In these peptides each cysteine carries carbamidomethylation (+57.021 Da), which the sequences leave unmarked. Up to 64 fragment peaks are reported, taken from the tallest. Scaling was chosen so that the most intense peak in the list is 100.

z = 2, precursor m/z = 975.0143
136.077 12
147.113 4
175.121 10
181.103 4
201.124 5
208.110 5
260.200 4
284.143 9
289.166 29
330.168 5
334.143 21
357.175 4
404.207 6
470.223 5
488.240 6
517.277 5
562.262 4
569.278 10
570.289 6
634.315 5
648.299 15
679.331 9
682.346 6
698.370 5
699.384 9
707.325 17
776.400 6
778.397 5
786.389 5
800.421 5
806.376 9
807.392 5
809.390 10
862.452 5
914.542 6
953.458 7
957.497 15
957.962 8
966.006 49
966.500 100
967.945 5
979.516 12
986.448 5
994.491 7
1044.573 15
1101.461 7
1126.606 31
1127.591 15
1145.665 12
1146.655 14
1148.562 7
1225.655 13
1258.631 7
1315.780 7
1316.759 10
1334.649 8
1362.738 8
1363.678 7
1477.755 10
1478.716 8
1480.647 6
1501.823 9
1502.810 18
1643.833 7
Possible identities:
1) QPFVDHVFTFTILDNR, confident, 99%
PTMs: none | Elemental formula: C91H133N23O25 | Precursor error: +15.3 ppm | Bond coverage: 9 of 15 | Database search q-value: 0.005 | Taxon: Homo sapiens | Precursor neutral mass: 1948.014 Da | Order taken from the database: Q1-P2, F3-V4, T9-I12, L13-D14
Peak identities: 966.50 = parent-17^2+, 966.01 = parent-18^2+, 1126.61 = y9, 289.17 = y2, 707.33 = b6-17, 1225.66 = y10, 979.52 = y8, 1477.76 = y12, 175.12 = y1, 569.28 = b5-18, 806.38 = b7-17, 1362.74 = y11, 1643.83 = b14-17, 953.46 = b8-17, 208.11 = b2-18, 517.28 = y4, 862.45 = y14^2+

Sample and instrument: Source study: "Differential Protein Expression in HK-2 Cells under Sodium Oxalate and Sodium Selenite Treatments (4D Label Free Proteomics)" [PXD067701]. Sample species: Homo sapiens. Experimental condition: strain: HK-2; material: cells. Digestion was done with trypsin. Instrument and fragmentation method: Q Exactive, HCD.